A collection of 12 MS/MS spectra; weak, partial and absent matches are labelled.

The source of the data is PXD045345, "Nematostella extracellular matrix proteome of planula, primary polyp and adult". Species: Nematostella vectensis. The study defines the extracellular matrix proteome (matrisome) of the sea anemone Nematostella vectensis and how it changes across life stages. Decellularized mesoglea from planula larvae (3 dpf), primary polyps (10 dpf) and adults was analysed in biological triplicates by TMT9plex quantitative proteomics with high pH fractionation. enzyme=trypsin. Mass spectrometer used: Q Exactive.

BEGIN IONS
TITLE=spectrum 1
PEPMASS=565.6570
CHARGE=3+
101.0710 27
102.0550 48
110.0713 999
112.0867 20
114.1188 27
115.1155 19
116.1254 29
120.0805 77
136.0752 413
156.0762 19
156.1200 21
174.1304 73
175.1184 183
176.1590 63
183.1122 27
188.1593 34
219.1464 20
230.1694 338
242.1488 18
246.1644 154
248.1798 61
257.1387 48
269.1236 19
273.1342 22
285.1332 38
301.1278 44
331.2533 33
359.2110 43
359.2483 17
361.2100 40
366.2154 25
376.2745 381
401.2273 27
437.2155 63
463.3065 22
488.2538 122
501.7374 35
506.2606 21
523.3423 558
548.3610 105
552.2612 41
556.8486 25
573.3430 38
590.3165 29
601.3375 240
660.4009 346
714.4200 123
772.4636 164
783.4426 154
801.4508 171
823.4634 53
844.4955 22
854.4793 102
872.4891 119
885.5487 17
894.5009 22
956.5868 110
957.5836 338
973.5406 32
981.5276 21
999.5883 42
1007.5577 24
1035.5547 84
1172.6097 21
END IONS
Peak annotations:
- 376.2745: y1
- 523.3423: y2
- 660.4009: y3
- 823.4634: y4
- 894.5009: y5
- 981.5276: y6
- 359.2110: b1
- 488.2538: b2
- 601.3375: b3
- 714.4200: b4
- 801.4508: b5
- 872.4891: b6
- 1035.5547: b7
- 1172.6097: b8
- 359.2483: y1-NH3
- 783.4426: b5-H2O
- 854.4793: b6-H2O
- 573.3430: a3
- 844.4955: a6
- 1007.5577: a7
- 257.1387: internal HF-CO
- 273.1342: internal YH-CO
- 285.1332: internal HF
- 301.1278: internal YH
- 102.0550: imm E
- 110.0713: imm H
- 120.0805: imm F
- 136.0752: imm Y
- 230.1694: intact tag
Call: (+229.16)-EELLSAYHFK(+229.16)
Posterior probability: 99%
Cleavages seen: 9 of 9 | Observed mass: 1693.949 Da | Residues the ladder does not order: none

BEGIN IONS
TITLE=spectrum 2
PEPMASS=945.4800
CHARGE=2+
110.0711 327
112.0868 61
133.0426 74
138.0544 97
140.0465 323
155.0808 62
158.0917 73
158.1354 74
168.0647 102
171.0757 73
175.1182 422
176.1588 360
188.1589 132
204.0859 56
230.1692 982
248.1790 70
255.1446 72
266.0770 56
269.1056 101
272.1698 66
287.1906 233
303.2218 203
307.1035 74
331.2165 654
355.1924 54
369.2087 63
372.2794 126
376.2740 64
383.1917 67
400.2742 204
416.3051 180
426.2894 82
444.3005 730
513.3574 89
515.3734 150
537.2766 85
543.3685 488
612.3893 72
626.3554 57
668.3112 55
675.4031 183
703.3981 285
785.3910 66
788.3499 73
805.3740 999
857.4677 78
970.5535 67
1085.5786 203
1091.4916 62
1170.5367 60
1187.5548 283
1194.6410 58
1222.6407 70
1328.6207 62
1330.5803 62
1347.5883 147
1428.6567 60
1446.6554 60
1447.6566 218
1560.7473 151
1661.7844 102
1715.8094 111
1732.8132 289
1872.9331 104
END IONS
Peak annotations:
- 175.1182: y1
- 537.2766: y4
- 668.3112: y5
- 805.3740: y6
- 1187.5548: y10
- 1347.5883: y11
- 1446.6554: y12
- 331.2165: b1
- 444.3005: b2
- 543.3685: b3
- 703.3981: b4
- 857.4677: b6
- 970.5535: b7
- 1085.5786: b8
- 1222.6407: b9
- 158.0917: y1-NH3
- 788.3499: y6-NH3
- 1170.5367: y10-NH3
- 1428.6567: y12-H2O
- 426.2894: b2-H2O
- 303.2218: a1
- 416.3051: a2
- 515.3734: a3
- 675.4031: a4
- 1194.6410: a9
- 155.0808: internal PG
- 269.1056: internal HM
- 383.1917: internal PGID
- 110.0711: imm H
- 112.0868: imm R-NH3
- 133.0426: imm C(cam)
- 230.1692: intact tag
Call: (+229.16)-TLVC(+57.02)PGIDHMSQFR
Posterior probability: 99%
Cleavages seen: 10 of 13 | Observed mass: 1888.945 Da | Residues the ladder does not order: P5-G6, S11-F13

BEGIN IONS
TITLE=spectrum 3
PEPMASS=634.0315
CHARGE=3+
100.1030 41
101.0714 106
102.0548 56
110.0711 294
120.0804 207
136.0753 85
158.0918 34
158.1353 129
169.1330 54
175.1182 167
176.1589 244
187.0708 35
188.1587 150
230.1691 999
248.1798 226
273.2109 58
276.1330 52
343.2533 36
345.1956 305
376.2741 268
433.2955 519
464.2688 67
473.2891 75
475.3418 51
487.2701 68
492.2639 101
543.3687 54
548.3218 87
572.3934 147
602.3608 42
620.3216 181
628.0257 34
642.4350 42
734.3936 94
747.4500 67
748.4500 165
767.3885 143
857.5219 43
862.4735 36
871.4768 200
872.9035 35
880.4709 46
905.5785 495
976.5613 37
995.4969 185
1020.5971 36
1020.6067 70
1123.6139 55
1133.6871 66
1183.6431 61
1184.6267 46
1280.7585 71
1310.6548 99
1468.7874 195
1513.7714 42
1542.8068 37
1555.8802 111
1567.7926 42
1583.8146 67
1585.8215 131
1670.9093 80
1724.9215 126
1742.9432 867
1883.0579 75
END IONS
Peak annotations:
- 376.2741: y1
- 433.2955: y2
- 548.3218: y3
- 905.5785: y4
- 1020.6067: y5
- 1133.6871: y6
- 1280.7585: y7
- 1555.8802: y9
- 345.1956: b1
- 492.2639: b2
- 620.3216: b3
- 767.3885: b4
- 880.4709: b5
- 995.4969: b6
- 734.3936: b8²⁺
- 464.2688: a2
- 628.0257: precursor-H2O³⁺
- 101.0714: imm Q
- 120.0804: imm F
- 230.1691: intact tag
Call: (+229.16)-DFQFIDK(+229.16)DGK(+229.16)
Posterior probability: 99%
Cleavages seen: 9 of 9 | Observed mass: 1899.073 Da | Residues the ladder does not order: none

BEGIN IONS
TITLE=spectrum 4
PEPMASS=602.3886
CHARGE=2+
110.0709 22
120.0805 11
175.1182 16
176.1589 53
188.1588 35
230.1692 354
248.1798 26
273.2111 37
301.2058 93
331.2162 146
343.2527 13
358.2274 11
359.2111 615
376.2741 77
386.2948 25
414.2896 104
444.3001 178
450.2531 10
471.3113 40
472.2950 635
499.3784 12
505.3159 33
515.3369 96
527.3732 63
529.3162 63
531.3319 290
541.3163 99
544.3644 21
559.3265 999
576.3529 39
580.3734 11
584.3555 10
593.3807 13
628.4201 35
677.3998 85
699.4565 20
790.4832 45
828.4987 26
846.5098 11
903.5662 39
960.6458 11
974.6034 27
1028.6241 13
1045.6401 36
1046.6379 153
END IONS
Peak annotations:
- 376.2741: y1
- 505.3159: y2
- 576.3529: y3
- 677.3998: y4
- 790.4832: y5
- 903.5662: y6
- 301.2058: b1
- 414.2896: b2
- 527.3732: b3
- 628.4201: b4
- 699.4565: b5
- 828.4987: b6
- 559.3265: y3-NH3
- 273.2111: a1
- 386.2948: a2
- 499.3784: a3
- 593.3807: precursor-H2O²⁺
- 230.1692: intact tag
Call: (+229.16)-ALITAEK(+229.16)
Posterior probability: 99%
Cleavages seen: 6 of 6 | Observed mass: 1202.763 Da | Residues the ladder does not order: none

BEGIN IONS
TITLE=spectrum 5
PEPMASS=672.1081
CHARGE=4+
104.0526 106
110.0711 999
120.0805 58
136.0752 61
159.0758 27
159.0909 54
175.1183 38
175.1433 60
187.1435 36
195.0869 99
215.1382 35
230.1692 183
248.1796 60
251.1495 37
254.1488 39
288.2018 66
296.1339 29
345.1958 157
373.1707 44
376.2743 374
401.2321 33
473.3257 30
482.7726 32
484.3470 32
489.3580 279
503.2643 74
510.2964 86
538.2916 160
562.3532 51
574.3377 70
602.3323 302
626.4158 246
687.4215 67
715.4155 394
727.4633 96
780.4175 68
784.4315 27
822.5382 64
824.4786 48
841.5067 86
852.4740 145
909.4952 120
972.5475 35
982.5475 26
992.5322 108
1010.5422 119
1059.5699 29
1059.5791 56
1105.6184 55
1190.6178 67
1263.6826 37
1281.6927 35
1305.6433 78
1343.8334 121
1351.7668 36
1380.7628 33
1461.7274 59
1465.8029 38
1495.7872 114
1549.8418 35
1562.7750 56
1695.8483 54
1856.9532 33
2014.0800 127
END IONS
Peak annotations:
- 376.2743: y1
- 562.3532: y2
- 401.2321: b2
- 538.2916: b3
- 780.4175: b5
- 510.2964: a3
- 602.3323: internal DK(+229.16)E
- 715.4155: internal LDK(+229.16)E
- 110.0711: imm H
- 159.0909: imm W
- 230.1692: intact tag
Call: (+229.16)-GNHIEVLDK(+229.16)EDDNWWK(+229.16)
Posterior probability: 70%
Observed mass: 2684.403 Da

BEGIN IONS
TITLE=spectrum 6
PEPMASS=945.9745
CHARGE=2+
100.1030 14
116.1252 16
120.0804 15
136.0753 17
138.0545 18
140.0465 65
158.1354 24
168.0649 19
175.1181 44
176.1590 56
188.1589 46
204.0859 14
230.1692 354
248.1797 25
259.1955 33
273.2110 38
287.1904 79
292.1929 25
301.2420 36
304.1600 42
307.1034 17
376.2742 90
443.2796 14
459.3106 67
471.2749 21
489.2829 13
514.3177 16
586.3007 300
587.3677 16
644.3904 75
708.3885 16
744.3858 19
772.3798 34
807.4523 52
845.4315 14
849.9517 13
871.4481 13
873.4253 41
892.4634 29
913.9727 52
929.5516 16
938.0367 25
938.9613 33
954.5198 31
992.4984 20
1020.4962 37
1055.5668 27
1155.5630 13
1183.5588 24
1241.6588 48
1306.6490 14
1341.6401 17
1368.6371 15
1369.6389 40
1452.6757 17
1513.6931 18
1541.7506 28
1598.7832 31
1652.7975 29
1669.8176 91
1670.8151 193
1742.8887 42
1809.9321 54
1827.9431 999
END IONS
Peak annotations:
- 376.2742: y1
- 708.3885: y4
- 871.4481: y5
- 287.1904: b1
- 471.2749: b3
- 586.3007: b4
- 772.3798: b5
- 873.4253: b6
- 1020.4962: b7
- 1183.5588: b8
- 1368.6371: b10
- 459.3106: y2-CH4SO
- 587.3677: y3-CH4SO
- 644.3904: y4-CH4SO
- 807.4523: y5-CH4SO
- 954.5198: y6-CH4SO
- 1055.5668: y7-CH4SO
- 259.1955: a1
- 443.2796: a3
- 744.3858: a5
- 845.4315: a6
- 992.4984: a7
- 1155.5630: a8
- 913.9727: precursor-CH4SO²⁺
- 120.0804: imm F
- 136.0753: imm Y
- 230.1692: intact tag
Call: (+229.16)-GPSDWTFYGQM(+15.99)K(+229.16)
Posterior probability: 99%
Cleavages seen: 9 of 11 | Observed mass: 1889.934 Da | Residues the ladder does not order: P2-S3, G9-Q10

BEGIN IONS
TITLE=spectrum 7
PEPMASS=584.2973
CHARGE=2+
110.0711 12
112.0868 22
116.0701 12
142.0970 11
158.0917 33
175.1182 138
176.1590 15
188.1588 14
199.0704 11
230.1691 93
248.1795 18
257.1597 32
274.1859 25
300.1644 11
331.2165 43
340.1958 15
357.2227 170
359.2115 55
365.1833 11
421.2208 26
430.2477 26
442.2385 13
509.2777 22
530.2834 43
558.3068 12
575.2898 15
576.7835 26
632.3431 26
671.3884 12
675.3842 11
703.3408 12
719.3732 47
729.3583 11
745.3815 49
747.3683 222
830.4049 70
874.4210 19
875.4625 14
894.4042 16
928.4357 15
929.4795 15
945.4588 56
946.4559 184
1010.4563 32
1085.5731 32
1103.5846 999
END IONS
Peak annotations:
- 175.1182: y1
- 274.1859: y2
- 421.2208: y3
- 359.2115: b1
- 430.2477: b2
- 632.3431: b4
- 747.3683: b5
- 894.4042: b6
- 158.0917: y1-NH3
- 257.1597: y2-NH3
- 357.2227: y3-CH4SO
- 745.3815: y7-CH4SO
- 729.3583: b5-H2O
- 830.4049: b6-CH4SO
- 929.4795: b7-CH4SO
- 331.2165: a1
- 719.3732: a5
- 575.2898: precursor-H2O²⁺
- 112.0868: imm R-NH3
- 230.1691: intact tag
Call: (+229.16)-EATTDM(+15.99)VR
Posterior probability: 99%
Cleavages seen: 6 of 7 | Observed mass: 1166.580 Da | Residues the ladder does not order: none

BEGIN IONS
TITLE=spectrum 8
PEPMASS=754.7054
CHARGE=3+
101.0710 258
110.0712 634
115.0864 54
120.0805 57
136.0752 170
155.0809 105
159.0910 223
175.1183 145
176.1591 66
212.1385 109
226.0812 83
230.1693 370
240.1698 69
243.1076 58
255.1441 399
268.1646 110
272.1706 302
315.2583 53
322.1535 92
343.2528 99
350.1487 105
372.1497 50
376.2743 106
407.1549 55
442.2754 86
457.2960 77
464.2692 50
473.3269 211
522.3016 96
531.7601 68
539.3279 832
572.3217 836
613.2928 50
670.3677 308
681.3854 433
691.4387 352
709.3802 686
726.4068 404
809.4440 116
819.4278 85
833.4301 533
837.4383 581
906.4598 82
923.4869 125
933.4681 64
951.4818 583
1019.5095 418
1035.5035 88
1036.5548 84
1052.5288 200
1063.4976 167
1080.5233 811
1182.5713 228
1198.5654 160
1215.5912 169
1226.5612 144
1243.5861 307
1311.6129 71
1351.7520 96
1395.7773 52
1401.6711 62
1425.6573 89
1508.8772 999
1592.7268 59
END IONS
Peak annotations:
- 175.1183: y1
- 272.1706: y2
- 442.2754: y4
- 539.3279: y5
- 670.3677: y6
- 833.4301: y7
- 1019.5095: y8
- 1182.5713: y9
- 1311.6129: y10
- 1425.6573: y11
- 343.2528: b1
- 457.2960: b2
- 572.3217: b3
- 709.3802: b4
- 837.4383: b5
- 951.4818: b6
- 1080.5233: b7
- 1243.5861: b8
- 1592.7268: b10
- 255.1441: y2-NH3
- 522.3016: y5-NH3
- 819.4278: b5-H2O
- 933.4681: b6-H2O
- 1063.4976: b7-NH3
- 531.7601: b7-H2O²⁺
- 1226.5612: b8-NH3
- 613.2928: b8-H2O²⁺
- 315.2583: a1
- 681.3854: a4
- 809.4440: a5
- 923.4869: a6
- 1052.5288: a7
- 1215.5912: a8
- 155.0809: internal PG
- 243.1076: internal QN
- 268.1646: internal PGI
- 322.1535: internal YW-CO
- 350.1487: internal YW
- 372.1497: internal QNE
- 407.1549: internal NEY
- 101.0710: imm Q
- 110.0712: imm H
- 136.0752: imm Y
- 159.0910: imm W
- 230.1693: intact tag
Call: (+229.16)-LNDHQNEYWYMPGIPR
Posterior probability: 99%
Cleavages seen: 14 of 15 | Observed mass: 2261.094 Da | Residues the ladder does not order: G13-I14

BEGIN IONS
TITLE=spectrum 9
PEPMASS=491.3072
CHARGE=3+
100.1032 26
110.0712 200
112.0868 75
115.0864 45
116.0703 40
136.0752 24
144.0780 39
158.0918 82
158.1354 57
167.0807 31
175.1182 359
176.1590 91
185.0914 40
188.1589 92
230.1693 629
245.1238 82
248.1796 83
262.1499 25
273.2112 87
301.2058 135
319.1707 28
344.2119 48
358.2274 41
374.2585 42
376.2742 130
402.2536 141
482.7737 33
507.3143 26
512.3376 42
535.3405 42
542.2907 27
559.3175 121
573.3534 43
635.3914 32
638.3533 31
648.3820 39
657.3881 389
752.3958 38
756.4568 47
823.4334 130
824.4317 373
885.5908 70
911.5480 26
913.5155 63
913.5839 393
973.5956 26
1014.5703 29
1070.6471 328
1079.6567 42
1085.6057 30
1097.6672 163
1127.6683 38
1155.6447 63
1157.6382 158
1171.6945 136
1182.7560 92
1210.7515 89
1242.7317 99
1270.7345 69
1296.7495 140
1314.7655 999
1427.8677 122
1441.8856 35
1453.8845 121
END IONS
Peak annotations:
- 175.1182: y1
- 262.1499: y2
- 559.3175: y5
- 973.5956: y7
- 1070.6471: y8
- 1171.6945: y9
- 301.2058: b1
- 402.2536: b2
- 913.5839: b5
- 1097.6672: b7
- 1210.7515: b8
- 158.0918: y1-NH3
- 245.1238: y2-NH3
- 542.2907: y5-NH3
- 1079.6567: b7-H2O
- 273.2112: a1
- 374.2585: a2
- 885.5908: a5
- 1182.7560: a8
- 512.3376: internal PGK(+229.16)
- 112.0868: imm R-NH3
- 230.1693: intact tag
Call: (+229.16)-ATPGK(+229.16)PSLSR
Posterior probability: 99%
Cleavages seen: 7 of 9 | Observed mass: 1470.900 Da | Residues the ladder does not order: G4-K5, P6-S7

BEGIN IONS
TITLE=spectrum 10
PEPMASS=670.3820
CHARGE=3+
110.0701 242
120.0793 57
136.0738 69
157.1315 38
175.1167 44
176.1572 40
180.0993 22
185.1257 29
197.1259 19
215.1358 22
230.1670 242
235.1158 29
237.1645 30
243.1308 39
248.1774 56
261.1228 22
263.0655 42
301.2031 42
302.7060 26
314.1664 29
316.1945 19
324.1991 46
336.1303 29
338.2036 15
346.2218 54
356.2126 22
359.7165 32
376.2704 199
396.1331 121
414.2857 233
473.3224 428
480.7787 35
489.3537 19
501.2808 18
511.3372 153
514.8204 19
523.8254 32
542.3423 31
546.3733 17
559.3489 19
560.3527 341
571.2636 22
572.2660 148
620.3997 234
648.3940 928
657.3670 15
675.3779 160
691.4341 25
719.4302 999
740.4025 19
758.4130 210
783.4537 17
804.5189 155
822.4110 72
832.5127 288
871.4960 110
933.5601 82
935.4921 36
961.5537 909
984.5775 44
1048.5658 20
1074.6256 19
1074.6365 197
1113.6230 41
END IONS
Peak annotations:
- 376.2704: y1
- 473.3224: y2
- 237.1645: y2²⁺
- 560.3527: y3
- 675.3779: y4
- 822.4110: y5
- 935.4921: y6
- 301.2031: b1
- 414.2857: b2
- 511.3372: b3
- 648.3940: b4
- 719.4302: b5
- 832.5127: b6
- 961.5537: b7
- 1074.6365: b8
- 542.3423: y3-H2O
- 657.3670: y4-H2O
- 758.4130: y5-CH4SO
- 871.4960: y6-CH4SO
- 984.5775: y7-CH4SO
- 1113.6230: y8-CH4SO
- 620.3997: a4
- 691.4341: a5
- 804.5189: a6
- 933.5601: a7
- 157.1315: internal AI-CO
- 185.1257: internal AI
- 215.1358: internal IE-CO
- 235.1158: internal PH
- 243.1308: internal IE
- 261.1228: internal LM(+15.99)
- 263.0655: internal M(+15.99)D
- 314.1664: internal AIE
- 338.2036: internal IEL-H2O
- 356.2126: internal IEL
- 110.0701: imm H
- 230.1670: intact tag
Call: (+229.16)-ALPHAIELLM(+15.99)DSPK(+229.16)
Posterior probability: 99%
Cleavages seen: 13 of 13 | Observed mass: 2008.124 Da | Residues the ladder does not order: none

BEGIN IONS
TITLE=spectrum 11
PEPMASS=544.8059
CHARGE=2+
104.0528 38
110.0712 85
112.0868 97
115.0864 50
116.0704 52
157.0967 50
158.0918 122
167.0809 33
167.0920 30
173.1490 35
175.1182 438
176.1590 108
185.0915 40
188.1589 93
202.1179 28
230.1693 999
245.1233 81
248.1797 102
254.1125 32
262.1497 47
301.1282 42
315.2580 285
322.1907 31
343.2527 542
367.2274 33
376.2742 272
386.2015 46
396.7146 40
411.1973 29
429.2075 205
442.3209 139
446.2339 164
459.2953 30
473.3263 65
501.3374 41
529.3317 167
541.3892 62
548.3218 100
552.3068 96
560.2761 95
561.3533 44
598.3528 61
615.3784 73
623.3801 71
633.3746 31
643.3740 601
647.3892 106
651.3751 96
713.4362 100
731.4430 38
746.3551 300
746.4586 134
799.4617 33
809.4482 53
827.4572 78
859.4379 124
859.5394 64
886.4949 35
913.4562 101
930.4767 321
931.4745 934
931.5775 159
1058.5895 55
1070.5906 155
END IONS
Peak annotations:
- 175.1182: y1
- 262.1497: y2
- 446.2339: y4
- 560.2761: y5
- 746.3551: y6
- 343.2527: b1
- 529.3317: b2
- 643.3740: b3
- 827.4572: b5
- 158.0918: y1-NH3
- 245.1233: y2-NH3
- 429.2075: y4-NH3
- 809.4482: b5-H2O
- 315.2580: a1
- 501.3374: a2
- 615.3784: a3
- 799.4617: a5
- 112.0868: imm R-NH3
- 230.1693: intact tag
Call: (+229.16)-LWNPSSR
Posterior probability: 95%
Cleavages seen: 5 of 6 | Observed mass: 1087.597 Da | Residues the ladder does not order: P4-S5

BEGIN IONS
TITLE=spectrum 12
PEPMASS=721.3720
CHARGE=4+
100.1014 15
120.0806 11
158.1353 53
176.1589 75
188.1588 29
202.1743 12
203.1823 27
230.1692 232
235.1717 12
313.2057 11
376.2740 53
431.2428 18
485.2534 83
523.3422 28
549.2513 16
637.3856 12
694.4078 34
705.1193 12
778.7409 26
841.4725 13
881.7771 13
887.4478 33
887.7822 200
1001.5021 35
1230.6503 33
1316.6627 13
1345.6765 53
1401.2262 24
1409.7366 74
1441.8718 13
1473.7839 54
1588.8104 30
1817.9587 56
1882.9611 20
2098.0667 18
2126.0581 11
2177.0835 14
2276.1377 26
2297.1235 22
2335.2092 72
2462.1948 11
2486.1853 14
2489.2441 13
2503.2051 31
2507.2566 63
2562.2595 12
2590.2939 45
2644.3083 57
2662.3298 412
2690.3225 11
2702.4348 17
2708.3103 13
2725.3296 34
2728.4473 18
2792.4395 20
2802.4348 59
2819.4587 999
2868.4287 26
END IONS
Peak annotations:
- 376.2740: y1
- 523.3422: y2
- 637.3856: y3
- 694.4078: y4
- 841.4725: y5
- 1001.5021: y6
- 1473.7839: y8
- 1588.8104: y9
- 778.7409: y13³⁺
- 549.2513: b3
- 2489.2441: y15-NH3
- 485.2534: b3-CH4SO
- 1230.6503: b7-CH4SO
- 1345.6765: b8-CH4SO
- 1817.9587: b10-CH4SO
- 120.0806: imm F
- 230.1692: intact tag
Call: (+229.16)-M(+15.99)GDLC(+57.02)K(+229.16)DDK(+229.16)DC(+57.02)FGNFK(+229.16)
Posterior probability: 90%
Cleavages seen: 9 of 15 | Observed mass: 2881.459 Da | Residues the ladder does not order: M1-D3, L4-D7, K9-D10